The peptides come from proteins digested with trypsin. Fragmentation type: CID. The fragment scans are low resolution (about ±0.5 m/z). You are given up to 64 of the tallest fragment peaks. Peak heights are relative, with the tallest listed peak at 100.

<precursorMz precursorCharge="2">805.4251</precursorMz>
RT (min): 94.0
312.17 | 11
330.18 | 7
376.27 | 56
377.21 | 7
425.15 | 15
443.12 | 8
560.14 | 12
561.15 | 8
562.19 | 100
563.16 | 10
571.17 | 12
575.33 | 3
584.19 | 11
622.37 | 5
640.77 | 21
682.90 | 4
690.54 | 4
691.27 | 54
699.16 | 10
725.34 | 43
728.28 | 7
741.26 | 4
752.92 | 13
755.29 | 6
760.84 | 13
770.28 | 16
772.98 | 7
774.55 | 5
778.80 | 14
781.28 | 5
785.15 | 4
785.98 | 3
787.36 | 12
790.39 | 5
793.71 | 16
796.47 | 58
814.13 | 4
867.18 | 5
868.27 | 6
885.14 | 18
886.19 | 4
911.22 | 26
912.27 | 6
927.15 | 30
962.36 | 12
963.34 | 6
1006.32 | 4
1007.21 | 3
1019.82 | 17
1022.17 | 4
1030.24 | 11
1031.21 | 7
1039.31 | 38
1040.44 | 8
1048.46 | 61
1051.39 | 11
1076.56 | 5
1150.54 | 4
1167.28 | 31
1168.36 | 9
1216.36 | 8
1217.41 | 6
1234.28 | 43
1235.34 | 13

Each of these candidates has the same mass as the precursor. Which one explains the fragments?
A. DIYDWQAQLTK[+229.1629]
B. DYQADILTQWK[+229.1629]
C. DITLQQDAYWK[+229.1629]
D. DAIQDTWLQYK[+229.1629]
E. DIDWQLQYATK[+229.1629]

Chosen: C (DITLQQDAYWK[+229.1629]).

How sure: 99%
Assignments: 376.27 (y1 +K[+229.1629]) | 562.19 (y2 +W) | 725.34 (y3 +Y) | 911.22 (y5 +DA) | 1039.31 (y6 +Q) | 1167.28 (y7 +Q) | 584.19 (y7 2+) | 640.77 (y8 2+ +L) | 691.27 (y9 2+ +T) | 330.18 (b3 +DIT) | 443.12 (b4 +L) | 571.17 (b5 +Q) | 699.16 (b6 +Q) | 814.13 (b7 +D) | 885.14 (b8 +A) | 1048.46 (b9 +Y) | 1234.28 (b10 +W) | 1150.54 (y7-NH3) | 312.17 (b3-H2O) | 425.15 (b4-H2O) | 867.18 (b8-H2O) | 868.27 (b8-NH3) | 1030.24 (b9-H2O) | 1216.36 (b10-H2O) | 796.47 (p-H2O 2+) | 377.21 (y1 iso1) | 563.16 (y2 iso1) | 886.19 (b8 iso1) | 912.27 (y5 iso1) | 1040.44 (y6 iso1) | 1168.36 (y7 iso1) | 1235.34 (b10 iso1)